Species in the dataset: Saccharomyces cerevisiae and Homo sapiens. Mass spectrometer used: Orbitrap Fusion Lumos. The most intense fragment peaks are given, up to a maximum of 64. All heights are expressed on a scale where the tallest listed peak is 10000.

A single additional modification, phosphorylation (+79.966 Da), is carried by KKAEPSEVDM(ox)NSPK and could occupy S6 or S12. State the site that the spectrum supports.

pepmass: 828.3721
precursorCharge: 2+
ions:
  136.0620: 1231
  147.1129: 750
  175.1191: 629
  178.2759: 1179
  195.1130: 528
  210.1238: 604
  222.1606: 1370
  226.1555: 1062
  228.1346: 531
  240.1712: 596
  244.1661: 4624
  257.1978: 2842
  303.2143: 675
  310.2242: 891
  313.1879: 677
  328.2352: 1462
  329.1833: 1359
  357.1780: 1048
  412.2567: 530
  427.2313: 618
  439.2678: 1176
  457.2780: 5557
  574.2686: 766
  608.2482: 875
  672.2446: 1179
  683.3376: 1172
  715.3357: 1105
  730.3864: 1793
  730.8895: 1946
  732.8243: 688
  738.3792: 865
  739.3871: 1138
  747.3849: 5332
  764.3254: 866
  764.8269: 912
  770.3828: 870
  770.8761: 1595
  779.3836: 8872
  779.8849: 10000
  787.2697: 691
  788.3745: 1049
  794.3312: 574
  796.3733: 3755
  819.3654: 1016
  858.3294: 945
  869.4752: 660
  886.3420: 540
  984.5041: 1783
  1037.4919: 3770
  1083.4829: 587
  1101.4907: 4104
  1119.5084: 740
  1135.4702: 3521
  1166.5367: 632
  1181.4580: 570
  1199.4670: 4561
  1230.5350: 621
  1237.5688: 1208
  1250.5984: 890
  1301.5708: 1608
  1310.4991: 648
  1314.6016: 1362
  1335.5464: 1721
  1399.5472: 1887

The answer is S12, corresponding to KKAEPSEVDM(ox)NS(ph)PK. With the modification on S12 there is a fit to y5 at 672.2446, y6 at 787.2697 and b9 at 984.5041; with it on S6 there is not.

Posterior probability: 99%
Annotation: 147.1129 y1; 226.1555 y2-H2O; 240.1712 b2-NH3; 244.1661 y2; 257.1978 b2; 310.2242 b3-H2O; 313.1879 y3-H3PO4; 328.2352 b3; 329.1833 int(KAE); 427.2313 y4-H3PO4; 439.2678 b4-H2O; 457.2780 b4; 574.2686 y5-H3PO4; 608.2482 y5-CH4SO; 672.2446 y5; 715.3357 y13-H3PO4(2+); 764.3254 y13(2+); 764.8269 y13(2+) isotope; 779.3836 precursor-H3PO4(2+); 779.8849 precursor-H3PO4(2+) isotope; 787.2697 y6; 796.3733 precursor-CH4SO(2+); 819.3654 precursor-H2O(2+); 869.4752 b8; 886.3420 y7; 984.5041 b9; 1101.4907 y10-H3PO4; 1135.4702 y10-CH4SO; 1181.4580 y10-H2O; 1199.4670 y10; 1230.5350 y11-H3PO4; 1301.5708 y12-H3PO4; 1310.4991 y11-H2O; 1314.6016 b12-H3PO4; 1335.5464 y12-CH4SO; 1399.5472 y12